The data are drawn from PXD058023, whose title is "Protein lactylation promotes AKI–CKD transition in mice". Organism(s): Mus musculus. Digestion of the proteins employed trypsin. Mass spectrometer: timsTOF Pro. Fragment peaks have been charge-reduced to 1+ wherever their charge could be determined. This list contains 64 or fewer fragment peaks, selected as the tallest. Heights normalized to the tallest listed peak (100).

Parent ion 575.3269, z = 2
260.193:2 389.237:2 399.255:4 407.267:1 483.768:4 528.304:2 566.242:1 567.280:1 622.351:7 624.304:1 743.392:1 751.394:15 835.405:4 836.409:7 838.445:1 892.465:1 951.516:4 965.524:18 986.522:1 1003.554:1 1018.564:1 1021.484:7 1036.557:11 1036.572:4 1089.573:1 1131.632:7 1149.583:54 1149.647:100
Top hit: IAK[+86.0368]ESQFLK
Probability: 0.90
Elemental formula: C53H88N12O16; Calculated monoisotopic mass: 1148.6441 Da; Bonds covered: 7 of 8; Protein: Catenin alpha-1 (Ctnna1, P26231); Taxon: Mus musculus; Order not fixed by the main ion series: S5-Q6
Assigned peaks: y2 (260.193); b3 (399.255); y3 (407.267); b4 (528.304); y5 (622.351); b6 (743.392); y6 (751.394); y7 (965.524); b8-17 (986.522); b8 (1003.554); y8-18 (1018.564); y8 (1036.572); precursor (1149.647)